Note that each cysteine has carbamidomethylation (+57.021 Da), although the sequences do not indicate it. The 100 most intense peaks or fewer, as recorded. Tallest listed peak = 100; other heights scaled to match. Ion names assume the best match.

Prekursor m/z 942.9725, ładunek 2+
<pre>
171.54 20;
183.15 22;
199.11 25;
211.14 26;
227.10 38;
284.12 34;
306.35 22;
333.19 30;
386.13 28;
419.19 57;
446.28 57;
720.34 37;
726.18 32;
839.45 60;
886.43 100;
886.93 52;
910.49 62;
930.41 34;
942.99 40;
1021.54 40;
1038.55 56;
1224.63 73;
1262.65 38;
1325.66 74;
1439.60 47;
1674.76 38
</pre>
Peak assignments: 183.15 [a2] | 199.11 [int. PE-CO] | 211.14 [b2] | 227.10 [int. PE] | 284.12 [int. PEG] | 333.19 [y2] | 446.28 [y3] | 720.34 [b13^2] | 839.45 [y7] | 886.43 [y15^2] | 886.93 [y15^2 isotope] | 910.49 [y8] | 1021.54 [y9-NH3] | 1038.55 [y9] | 1224.63 [y10] | 1325.66 [y11]
Peptide matches: {"IPEGYTWQAGQHALWK": "99%"}
Mods: none | Elemental formula: C89H125N23O23 | Calculated mass: 1883.9319 Da | Precursor error: -0.8 ppm | Cleavages seen: 9 of 15 | Taxon: Pseudoramibacter alactolyticus | Neutral mass: 1883.930 Da

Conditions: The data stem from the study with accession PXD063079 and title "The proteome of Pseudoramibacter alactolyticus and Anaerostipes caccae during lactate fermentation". Species listed for the study: Anaerostipes caccae and Pseudoramibacter alactolyticus. The digestion used trypsin. For these measurements the instrument was Q Exactive and fragmentation was done by HCD.